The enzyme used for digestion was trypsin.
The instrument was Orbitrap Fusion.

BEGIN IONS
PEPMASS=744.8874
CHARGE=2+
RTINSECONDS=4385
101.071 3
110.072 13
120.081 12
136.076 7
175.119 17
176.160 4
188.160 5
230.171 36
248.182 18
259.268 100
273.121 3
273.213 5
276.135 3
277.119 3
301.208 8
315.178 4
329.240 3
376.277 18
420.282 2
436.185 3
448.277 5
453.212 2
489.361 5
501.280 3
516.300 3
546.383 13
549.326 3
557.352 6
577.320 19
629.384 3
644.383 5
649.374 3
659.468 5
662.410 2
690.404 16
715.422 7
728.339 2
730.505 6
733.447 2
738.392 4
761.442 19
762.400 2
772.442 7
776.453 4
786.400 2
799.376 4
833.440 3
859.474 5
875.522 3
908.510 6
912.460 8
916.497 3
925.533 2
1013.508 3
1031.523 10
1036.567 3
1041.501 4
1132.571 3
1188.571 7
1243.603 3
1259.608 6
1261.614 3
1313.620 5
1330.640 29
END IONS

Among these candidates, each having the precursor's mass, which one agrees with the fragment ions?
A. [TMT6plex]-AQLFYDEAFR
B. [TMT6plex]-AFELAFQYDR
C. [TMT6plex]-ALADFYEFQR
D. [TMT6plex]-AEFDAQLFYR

B, i.e. [TMT6plex]-AFELAFQYDR. The matched b and y ions number 3 for A, 14 for B, 3 for C and 5 for D.

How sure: 0.99
Interpreted peaks: 230.171 (tag ion), 761.442 (b5), 577.320 (b3), 175.119 (y1), 690.404 (b4), 120.081 (imm(F)), 301.208 (b1), 912.460 (y7), 136.076 (imm(Y)), 1188.571 (y9), 908.510 (b6), 273.213 (a1), 448.277 (b2), 799.376 (y6), 1041.501 (y8), 549.326 (a3), 273.121 (y2-17), 101.071 (imm(Q)), 1036.567 (b7), 436.185 (y3-17), 662.410 (a4), 420.282 (a2), 733.447 (a5), 728.339 (y5), 453.212 (y3)